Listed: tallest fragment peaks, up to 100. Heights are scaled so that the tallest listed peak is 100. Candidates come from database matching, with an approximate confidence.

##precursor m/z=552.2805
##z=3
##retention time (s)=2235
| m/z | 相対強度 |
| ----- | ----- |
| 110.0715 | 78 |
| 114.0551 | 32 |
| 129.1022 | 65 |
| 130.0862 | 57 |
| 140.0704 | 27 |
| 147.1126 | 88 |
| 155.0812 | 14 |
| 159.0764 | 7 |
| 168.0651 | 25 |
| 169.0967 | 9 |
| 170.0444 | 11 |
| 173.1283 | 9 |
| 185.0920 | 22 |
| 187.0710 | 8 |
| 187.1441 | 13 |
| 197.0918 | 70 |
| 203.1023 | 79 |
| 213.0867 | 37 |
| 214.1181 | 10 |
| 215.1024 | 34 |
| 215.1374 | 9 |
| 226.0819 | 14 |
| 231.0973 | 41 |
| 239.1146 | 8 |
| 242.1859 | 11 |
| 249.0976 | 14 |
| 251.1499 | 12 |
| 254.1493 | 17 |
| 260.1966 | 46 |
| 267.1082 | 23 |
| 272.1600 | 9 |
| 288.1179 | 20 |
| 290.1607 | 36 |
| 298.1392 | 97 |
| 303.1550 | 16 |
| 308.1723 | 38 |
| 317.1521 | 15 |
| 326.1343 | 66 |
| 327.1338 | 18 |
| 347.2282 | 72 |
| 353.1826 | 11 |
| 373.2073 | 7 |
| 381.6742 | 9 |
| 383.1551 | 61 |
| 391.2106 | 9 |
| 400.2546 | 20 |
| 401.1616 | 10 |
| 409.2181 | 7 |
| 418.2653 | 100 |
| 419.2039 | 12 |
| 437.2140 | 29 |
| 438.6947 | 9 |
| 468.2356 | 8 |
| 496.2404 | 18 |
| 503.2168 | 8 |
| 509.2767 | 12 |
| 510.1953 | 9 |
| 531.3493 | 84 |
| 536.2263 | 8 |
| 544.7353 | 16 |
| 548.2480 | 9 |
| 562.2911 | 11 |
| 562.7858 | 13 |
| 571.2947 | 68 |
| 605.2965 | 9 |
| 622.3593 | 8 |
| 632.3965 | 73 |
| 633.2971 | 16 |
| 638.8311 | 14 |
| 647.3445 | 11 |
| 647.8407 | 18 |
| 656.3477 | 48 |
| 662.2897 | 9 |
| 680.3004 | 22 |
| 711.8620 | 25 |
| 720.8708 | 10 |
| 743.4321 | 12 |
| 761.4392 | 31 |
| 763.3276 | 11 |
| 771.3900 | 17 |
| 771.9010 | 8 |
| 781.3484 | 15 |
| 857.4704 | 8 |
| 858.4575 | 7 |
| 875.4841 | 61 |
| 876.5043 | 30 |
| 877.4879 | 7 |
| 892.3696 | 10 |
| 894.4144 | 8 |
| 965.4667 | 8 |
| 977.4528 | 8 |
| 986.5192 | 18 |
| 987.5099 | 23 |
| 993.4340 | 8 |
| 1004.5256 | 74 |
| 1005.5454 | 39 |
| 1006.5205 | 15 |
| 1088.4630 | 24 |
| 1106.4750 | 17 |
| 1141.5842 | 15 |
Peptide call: [+42.0106]-ATEGLHENETLASLK
Match confidence: 0.99
PTMs: acetylation on the N-terminus
Monoisotopic mass: 1653.8210 Da
Precursor mass error: -0.8 ppm
Bond coverage: 14 of 14
Protein: Guanine nucleotide-binding protein subunit beta-5 (GNB5, O14775)
Taxon: Homo sapiens
Neutral mass: 1653.820 Da
Residues whose order the peaks leave open: none
Annotated peaks:
* 110.0715 = immonium H
* 114.0551 = b1
* 129.1022 = y1-H2O
* 130.0862 = y1-NH3
* 147.1126 = y1
* 159.0764 = int. AS
* 187.0710 = int. EG
* 187.1441 = int. TL-CO
* 197.0918 = b2-H2O
* 203.1023 = int. TE-CO
* 213.0867 = int. TE-H2O
* 215.1024 = b2
* 215.1374 = int. TL
* 231.0973 = int. TE
* 239.1146 = int. HE-CO
* 242.1859 = y2-H2O
* 249.0976 = int. HE-H2O
* 251.1499 = int. LH
* 254.1493 = int. LAS-H2O
* 260.1966 = y2
* 267.1082 = int. HE
* 272.1600 = int. LAS
* 288.1179 = int. TEG
* 308.1723 = int. GLH
* 317.1521 = b6-H2O²⁺
* 326.1343 = b3-H2O
* 347.2282 = y3
* 373.2073 = int. TLAS
* 381.6742 = b7-H2O²⁺
* 383.1551 = b4-H2O
* 400.2546 = y4-H2O
* 401.1616 = b4
* 418.2653 = y4
* 437.2140 = int. EGLH
* 438.6947 = b8-H2O²⁺
* 496.2404 = b5-H2O
* 503.2168 = b9-H2O²⁺
* 510.1953 = int. HENE
* 531.3493 = y5
* 562.2911 = y10-H2O²⁺
* 562.7858 = y10-NH3²⁺
* 571.2947 = y10²⁺
* 632.3965 = y6
* 633.2971 = b6-H2O
* 647.3445 = y12-H2O²⁺
* 647.8407 = y12-NH3²⁺
* 656.3477 = y12²⁺
* 711.8620 = y13-H2O²⁺
* 720.8708 = y13²⁺
* 743.4321 = y7-H2O
* 761.4392 = y7
* 771.3900 = y14²⁺
* 857.4704 = y8-H2O
* 858.4575 = y8-NH3
* 875.4841 = y8
* 986.5192 = y9-H2O
* 1004.5256 = y9
* 1106.4750 = b10-H2O
* 1141.5842 = y10

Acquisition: The sample was prepared from Homo sapiens. Note that fragmentation was by HCD.